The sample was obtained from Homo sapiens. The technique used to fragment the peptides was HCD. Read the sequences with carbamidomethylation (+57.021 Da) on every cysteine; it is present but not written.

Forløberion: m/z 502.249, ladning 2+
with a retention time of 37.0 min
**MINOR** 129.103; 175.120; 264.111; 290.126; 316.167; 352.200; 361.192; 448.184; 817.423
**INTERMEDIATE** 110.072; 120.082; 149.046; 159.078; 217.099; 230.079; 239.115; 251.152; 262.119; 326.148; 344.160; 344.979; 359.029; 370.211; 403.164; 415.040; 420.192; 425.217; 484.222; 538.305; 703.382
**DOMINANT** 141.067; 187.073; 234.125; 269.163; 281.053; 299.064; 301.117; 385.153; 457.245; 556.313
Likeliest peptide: ADNFVSTHL (prob. 99%)
Elemental formula: C44H66N12O15
Share of listed intensity explained: 65%
From protein: Biorientation of chromosomes in cell division protein 1-like 2 (BOD1L2, Q8IYS8)
Residues: 76-84
Precursor neutral mass: 1002.483 Da
Residues the ladder does not order: A1-D2, H8-L9
Explained peaks:
269.163,y2
370.211,y3
457.245,y4
556.313,y5
703.382,y6
817.423,y7
187.073,b2
301.117,b3
448.184,b4
251.152,y2-18
352.200,y3-18
538.305,y5-18
159.078,a2
420.192,a4
230.079,internal-DN
234.125,internal-NF-28
239.115,internal-TH
262.119,internal-NF
326.148,internal-STH
361.192,internal-NFV
425.217,internal-VSTH
110.072,immonium H
120.082,immonium F